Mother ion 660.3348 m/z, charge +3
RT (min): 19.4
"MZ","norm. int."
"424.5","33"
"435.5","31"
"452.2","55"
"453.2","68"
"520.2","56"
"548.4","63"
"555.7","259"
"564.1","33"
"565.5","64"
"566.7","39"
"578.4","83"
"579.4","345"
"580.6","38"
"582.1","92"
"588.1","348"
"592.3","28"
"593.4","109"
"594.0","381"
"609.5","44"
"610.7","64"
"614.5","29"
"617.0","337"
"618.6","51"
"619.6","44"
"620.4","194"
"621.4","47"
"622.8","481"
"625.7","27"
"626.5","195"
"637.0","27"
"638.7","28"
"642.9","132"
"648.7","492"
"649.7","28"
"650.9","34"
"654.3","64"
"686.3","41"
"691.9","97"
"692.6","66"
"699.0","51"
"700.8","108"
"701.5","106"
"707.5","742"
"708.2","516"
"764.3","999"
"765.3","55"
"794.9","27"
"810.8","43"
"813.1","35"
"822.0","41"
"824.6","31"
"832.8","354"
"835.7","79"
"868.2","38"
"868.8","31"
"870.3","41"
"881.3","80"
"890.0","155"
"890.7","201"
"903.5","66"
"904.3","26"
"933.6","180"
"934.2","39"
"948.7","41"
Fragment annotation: y4 = 579.4, y9(2+) = 620.4, y11(2+) +SS = 707.5, y12(2+) +I = 764.3, y13(2+) +H = 832.8, y14(2+) +N(deam) = 890.0, y14(3+) = 594.0, y15(2+) +S = 933.6, y15(3+) = 622.8, b4 = 453.2, b12(2+) = 700.8, b12-H2O(2+) = 691.9, y4 iso1 = 580.6
Top hit: LSN(deam)HISSLFREDQIYR (prob. 0.35); else LSNHISSLFREDQ(deam)IYR (prob. 0.35)
Neutral mass: 1977.983 Da

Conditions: The sample under study is from Homo sapiens. Conditions of this sample: strain: HEK293T; material: Flag-immunopurified G6PD from cells; genotype: G6PD site-specific acetyl-lysine K386; extract: in-gel trypsin digest of G6PD band. The protein sample was treated with trypsin for digestion. MS/MS on LTQ Orbitrap, fragmentation by CID. Fragment tolerance: 0.5 m/z.